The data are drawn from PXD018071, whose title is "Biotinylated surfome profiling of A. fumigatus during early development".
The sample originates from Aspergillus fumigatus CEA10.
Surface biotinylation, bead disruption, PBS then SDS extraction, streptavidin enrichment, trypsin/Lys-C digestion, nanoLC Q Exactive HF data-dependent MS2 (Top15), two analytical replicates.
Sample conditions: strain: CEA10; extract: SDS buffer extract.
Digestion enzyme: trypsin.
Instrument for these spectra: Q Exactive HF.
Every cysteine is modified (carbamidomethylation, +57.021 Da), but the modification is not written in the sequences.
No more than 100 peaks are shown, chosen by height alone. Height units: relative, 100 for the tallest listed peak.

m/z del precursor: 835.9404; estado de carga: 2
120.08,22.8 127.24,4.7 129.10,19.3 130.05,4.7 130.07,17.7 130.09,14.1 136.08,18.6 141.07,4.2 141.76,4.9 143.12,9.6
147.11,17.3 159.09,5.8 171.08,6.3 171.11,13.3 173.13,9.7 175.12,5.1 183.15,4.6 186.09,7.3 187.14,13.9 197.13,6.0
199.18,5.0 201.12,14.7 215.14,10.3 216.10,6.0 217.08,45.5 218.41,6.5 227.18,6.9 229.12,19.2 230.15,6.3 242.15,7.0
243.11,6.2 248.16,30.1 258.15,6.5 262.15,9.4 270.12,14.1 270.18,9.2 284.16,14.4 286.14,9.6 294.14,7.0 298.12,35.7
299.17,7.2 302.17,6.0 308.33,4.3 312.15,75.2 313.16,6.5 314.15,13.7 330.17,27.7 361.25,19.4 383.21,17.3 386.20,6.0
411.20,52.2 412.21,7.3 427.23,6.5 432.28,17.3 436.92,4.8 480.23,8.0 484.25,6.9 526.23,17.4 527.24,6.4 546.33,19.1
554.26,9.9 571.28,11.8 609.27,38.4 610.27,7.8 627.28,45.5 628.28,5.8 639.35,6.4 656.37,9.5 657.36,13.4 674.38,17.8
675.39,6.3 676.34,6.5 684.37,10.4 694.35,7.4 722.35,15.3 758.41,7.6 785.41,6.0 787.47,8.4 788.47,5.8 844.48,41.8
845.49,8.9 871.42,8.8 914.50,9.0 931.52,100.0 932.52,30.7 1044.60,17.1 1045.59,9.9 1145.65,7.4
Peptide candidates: {"[Gln->pyro-Glu]-QWLDTISGLQNALTK": "99%"}
Formula: C75H119N19O24; Matched intensity: 79%; Backbone bonds with an ion: 13 of 14; Protein match: tRNA-binding domain-containing protein (KXV57_007926, A0A9P8ST30); Observed mass: 1669.866 Da; Order taken from the database: Q1-W2
Ions assigned: 129.10 y1-H2O; 130.09 y1-NH3; 143.12 int GL-CO; 147.11 y1; 159.09 Imm-W; 171.11 int GL; 173.13 int IS-CO; 186.09 int NA; 187.14 int TI-CO; 197.13 int TI-H2O; 201.12 int IS; 215.14 int TI; 217.08 int DT; 229.12 int LD; 230.15 y2-H2O; 242.15 int LQ; 243.11 int QN; 248.16 y2; 258.15 int ISG; 270.12 a2; 284.16 int TIS-H2O; 298.12 b2; 299.17 int GLQ; 302.17 int TIS; 312.15 int LDT-H2O; 313.16 int LDT-H2O isotope; 314.15 int QNA; 330.17 int LDT; 361.25 y3; 383.21 a3; 386.20 int SGLQ; 411.20 b3; 412.21 b3 isotope; 427.23 int LQNA; 432.28 y4; 526.23 b4; 527.24 b4 isotope; 546.33 y5; 609.27 b5-H2O; 610.27 b5-H2O isotope; 627.28 b5; 628.28 b5 isotope; 656.37 y6-H2O; 657.36 y6-NH3; 674.38 y6; 722.35 b6-H2O; 787.47 y7; 788.47 y7 isotope; 844.48 y8; 845.49 y8 isotope; 914.50 y9-NH3; 931.52 y9; 932.52 y9 isotope; 1044.60 y10; 1145.65 y11